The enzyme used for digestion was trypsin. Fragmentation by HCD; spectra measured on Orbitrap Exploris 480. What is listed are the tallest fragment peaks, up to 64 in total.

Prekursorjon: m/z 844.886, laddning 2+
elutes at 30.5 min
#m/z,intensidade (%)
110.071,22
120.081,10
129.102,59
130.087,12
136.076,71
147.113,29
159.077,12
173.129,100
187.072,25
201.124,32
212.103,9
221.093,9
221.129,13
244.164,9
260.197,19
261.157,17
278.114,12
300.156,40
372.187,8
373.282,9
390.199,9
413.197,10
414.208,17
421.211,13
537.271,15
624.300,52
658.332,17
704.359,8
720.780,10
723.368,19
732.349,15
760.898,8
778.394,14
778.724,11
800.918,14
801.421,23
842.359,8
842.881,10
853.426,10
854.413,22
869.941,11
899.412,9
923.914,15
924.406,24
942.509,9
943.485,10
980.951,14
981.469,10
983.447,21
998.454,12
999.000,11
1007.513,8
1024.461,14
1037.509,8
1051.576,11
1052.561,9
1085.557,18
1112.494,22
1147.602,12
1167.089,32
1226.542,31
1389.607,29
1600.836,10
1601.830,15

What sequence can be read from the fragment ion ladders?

Taking the precursor at m/z 844.886 with its charge of 2+, we get a neutral mass of 1687.757 Da.

y series from the C-terminal end, starting value H2O + H+ (19.018):
y1 147.113: +128.095 = K
y2 261.157: +114.044 = N
y3 390.199: +129.042 = E
y4 537.271: +147.072 = F
y5 624.300: +87.029 = S
y6 723.368: +99.068 = V
y7 854.413: +131.045 = M
y8 983.447: +129.034 = E
y9 1112.494: +129.047 = E
y10 1226.542: +114.048 = N
y11 1389.607: +163.065 = Y
What remains between the final y ion and the whole peptide (MH+)? 299.16 = possibly L/I + W

With a proton (1.007) as the starting point, the b ladder from the N-terminus reads:
b ion 187.072: +186.065 = possibly W, or A + D, or E + G
b ion 300.156: +113.084 = L/I

Partial sequence: {186.065}LYNEEMVSFENK. Read L as L or I.

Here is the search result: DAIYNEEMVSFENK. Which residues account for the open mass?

Gap 186.065 -> DA (186.064)
Total: 1687.740 Da calculated, 1687.757 Da from the precursor.

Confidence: 0.99
Fragment annotation: {"y1": 147.113, "y2": 261.157, "y3": 390.199, "y4": 537.271, "y5": 624.300, "y6": 723.368, "y7": 854.413, "y8": 983.447, "y9": 1112.494, "y10": 1226.542, "y11": 1389.607, "b2": 187.072, "b3": 300.156, "y1-H2O": 129.102, "y1-NH3": 130.087, "y3-H2O": 372.187, "a2": 159.077, "Imm-F": 120.081, "Imm-Y": 136.076}
Probable co-eluting peptide: SIYGVQFHPEVSHTEYGDIILK (3+), giving b2 201.124, y2 260.197, y3 373.282, b4 421.211, y9 1051.576, y14 1600.836